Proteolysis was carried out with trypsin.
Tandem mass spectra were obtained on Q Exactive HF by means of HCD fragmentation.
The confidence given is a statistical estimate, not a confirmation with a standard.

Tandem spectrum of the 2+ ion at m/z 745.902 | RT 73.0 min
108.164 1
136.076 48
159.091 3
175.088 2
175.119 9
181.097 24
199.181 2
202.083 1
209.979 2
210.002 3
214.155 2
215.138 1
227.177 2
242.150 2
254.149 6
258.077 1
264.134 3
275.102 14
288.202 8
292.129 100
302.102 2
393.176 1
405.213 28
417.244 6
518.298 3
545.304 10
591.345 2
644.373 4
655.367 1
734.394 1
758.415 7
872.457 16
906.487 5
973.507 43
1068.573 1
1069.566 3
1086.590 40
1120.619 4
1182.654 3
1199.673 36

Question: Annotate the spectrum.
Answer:
- 175.119: y1
- 288.202: y2
- 417.244: y3
- 545.304: y4
- 644.373: y5
- 758.415: y6
- 872.457: y7
- 973.507: y8
- 1086.590: y9
- 1199.673: y10
- 292.129: b2
- 405.213: b3
- 518.298: b4
- 1068.573: y9-H2O
- 1069.566: y9-NH3
- 1182.654: y10-NH3
- 655.367: y11-H2O++
- 275.102: b2-NH3
- 264.134: a2
- 199.181: internal IL-CO
- 214.155: internal QI-CO
- 215.138: internal LT
- 227.177: internal IL
- 242.150: internal QI
- 136.076: Y immonium

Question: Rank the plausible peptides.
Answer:
#1 YQILTNNVQELR | 99%

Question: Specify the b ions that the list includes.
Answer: b2, b3 and b4.

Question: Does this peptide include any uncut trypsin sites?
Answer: None were missed.

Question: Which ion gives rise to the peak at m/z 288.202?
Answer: The peak at m/z 288.202 belongs to y2, i.e. the last 2 residues (LR), charge 1+.